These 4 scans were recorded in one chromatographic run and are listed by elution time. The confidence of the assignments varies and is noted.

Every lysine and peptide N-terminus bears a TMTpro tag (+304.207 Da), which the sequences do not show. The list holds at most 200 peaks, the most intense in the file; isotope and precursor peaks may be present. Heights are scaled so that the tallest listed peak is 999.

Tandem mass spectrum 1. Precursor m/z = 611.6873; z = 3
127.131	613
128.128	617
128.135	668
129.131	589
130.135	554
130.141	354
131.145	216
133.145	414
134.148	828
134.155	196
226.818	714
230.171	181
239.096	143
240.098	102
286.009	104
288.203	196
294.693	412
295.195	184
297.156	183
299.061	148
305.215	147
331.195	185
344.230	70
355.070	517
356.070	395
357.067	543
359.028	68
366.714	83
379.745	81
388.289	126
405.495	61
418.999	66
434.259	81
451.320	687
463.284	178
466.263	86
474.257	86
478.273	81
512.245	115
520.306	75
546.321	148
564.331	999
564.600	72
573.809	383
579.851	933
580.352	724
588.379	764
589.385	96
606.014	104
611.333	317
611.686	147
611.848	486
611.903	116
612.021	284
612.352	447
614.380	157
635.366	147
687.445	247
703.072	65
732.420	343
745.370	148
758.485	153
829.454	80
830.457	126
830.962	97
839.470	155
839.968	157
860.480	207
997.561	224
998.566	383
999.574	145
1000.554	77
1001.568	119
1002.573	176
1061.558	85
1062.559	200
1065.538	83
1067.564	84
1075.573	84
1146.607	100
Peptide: unknown
Precursor neutral mass: 1832.040 Da

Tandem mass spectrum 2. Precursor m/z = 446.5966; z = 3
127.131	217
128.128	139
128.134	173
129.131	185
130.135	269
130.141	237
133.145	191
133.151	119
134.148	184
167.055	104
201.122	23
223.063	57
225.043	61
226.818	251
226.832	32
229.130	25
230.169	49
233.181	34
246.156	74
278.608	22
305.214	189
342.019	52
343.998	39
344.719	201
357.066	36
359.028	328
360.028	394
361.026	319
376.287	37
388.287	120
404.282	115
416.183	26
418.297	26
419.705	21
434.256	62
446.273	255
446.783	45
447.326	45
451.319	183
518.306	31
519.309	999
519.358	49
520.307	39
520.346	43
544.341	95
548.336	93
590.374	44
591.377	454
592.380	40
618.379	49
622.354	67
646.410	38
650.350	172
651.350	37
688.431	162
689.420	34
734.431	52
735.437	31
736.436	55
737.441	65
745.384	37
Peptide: VDMPAS[-18.0106]K, high, 90%
Mods: dehydration on S6
Cleavages seen: 6 of 6
Protein: Small ribosomal subunit protein uS8 (rpsH, Q6MJ26)
Protein's organism: Bdellovibrio bacteriovorus
Precursor neutral mass: 1336.768 Da
Order taken from the database: none
Matched peaks: tag reporter (127.131) | tag reporter (128.128) | tag reporter (128.134) | tag reporter (129.131) | tag reporter (130.135) | tag reporter (130.141) | tag reporter (133.145) | tag reporter (133.151) | tag reporter (134.148) | cleaved tag (305.214) | y4^2 (344.719) | a1 (376.287) | b1 (404.282) | y1 (451.319) | b2 (519.309) | b2 iso1 (520.307) | y2 (520.346) | y3 (591.377) | y3 iso1 (592.380) | a3 (622.354) | b3 (650.350) | b3 iso1 (651.350) | y4 (688.431)

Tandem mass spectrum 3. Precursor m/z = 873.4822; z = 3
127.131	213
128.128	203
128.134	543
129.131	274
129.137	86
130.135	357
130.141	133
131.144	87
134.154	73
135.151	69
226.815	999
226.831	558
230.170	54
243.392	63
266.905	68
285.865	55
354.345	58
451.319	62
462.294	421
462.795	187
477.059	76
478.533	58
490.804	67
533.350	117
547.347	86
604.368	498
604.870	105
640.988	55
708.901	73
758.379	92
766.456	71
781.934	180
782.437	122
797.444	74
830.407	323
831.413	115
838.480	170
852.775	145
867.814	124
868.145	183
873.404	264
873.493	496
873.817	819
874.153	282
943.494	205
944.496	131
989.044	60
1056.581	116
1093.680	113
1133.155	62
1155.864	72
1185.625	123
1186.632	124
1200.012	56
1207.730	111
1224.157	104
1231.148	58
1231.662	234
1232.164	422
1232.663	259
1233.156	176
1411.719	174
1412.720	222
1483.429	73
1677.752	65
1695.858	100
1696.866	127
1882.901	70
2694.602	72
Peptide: KADGINPEELLGNSSAAAPR, high, 90%
Mods: only the fixed ones
Cleavages seen: 8 of 19
Precursor neutral mass: 2617.425 Da
Order taken from the database: K1-D3, P7-E8, G12-R20
Matched peaks: tag reporter (127.131) | tag reporter (128.128) | tag reporter (128.134) | tag reporter (129.131) | tag reporter (129.137) | tag reporter (130.135) | tag reporter (130.141) | tag reporter (131.144) | tag reporter (134.154) | tag reporter (135.151) | b3^2 (462.294) | b3^2 iso1 (462.795) | b4^2 (490.804) | b5^2 (547.347) | b6^2 (604.368) | b6^2 iso1 (604.870) | b8-NH3^2 (708.901) | b9^2 (781.934) | b9^2 iso1 (782.437) | y9 (830.407) | y9 iso1 (831.413) | b10^2 (838.480) | precursor-NH3^3 (867.814) | precursor-NH3^3 iso1 (868.145) | y10 (943.494) | y10 iso1 (944.496) | y11 (1056.581) | b5 (1093.680) | y12 (1185.625) | y12 iso1 (1186.632) | b6 (1207.730) | y14 (1411.719) | y14 iso1 (1412.720) | y17 (1695.858) | y17 iso1 (1696.866)

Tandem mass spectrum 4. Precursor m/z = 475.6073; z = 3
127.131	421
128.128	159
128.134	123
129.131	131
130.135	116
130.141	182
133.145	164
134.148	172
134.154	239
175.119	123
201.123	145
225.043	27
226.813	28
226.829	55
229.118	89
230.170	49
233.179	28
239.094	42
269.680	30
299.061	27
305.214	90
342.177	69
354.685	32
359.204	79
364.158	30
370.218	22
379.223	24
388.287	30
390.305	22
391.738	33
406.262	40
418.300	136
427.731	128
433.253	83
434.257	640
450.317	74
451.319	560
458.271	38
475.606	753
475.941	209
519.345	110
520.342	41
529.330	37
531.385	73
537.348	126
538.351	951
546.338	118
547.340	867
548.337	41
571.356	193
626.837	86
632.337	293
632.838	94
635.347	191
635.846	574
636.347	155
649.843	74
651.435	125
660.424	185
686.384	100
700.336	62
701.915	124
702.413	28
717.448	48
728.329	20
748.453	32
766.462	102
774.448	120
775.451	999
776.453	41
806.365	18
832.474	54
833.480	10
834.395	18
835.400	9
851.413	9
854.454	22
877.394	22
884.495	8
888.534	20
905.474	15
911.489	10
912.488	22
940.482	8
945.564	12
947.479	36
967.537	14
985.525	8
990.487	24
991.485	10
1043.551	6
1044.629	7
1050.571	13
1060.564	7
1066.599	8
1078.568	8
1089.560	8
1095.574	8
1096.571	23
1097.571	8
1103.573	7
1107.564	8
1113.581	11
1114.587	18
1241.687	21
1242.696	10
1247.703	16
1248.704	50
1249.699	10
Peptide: LLADDIVPSR with a sodium ion in place of a proton (+21.982 Da) (unlocalised), low, 40%
Precursor neutral mass: 1423.800 Da
Matched peaks: tag reporter (127.131) | tag reporter (128.128) | tag reporter (128.134) | tag reporter (129.131) | tag reporter (130.135) | tag reporter (130.141) | tag reporter (133.145) | tag reporter (134.148) | tag reporter (134.154) | y1 (175.119) | cleaved tag (305.214) | y3-NH3 (342.177) | y3 (359.204) | a1 (390.305) | b1 (418.300) | y4 (458.271) | precursor^3 (475.606) | precursor^3 iso1 (475.941) | b2 (531.385) | y5 (571.356) | y6 (686.384) | y7-NH3 (806.365) | b5 (854.454) | y8-NH3 (877.394) | b6 (967.537) | y9-NH3 (990.487) | y9-NH3 iso1 (991.485) | b7 (1066.599)

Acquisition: Proteins were cut into peptides with trypsin. The measurements were made on Orbitrap Fusion Lumos.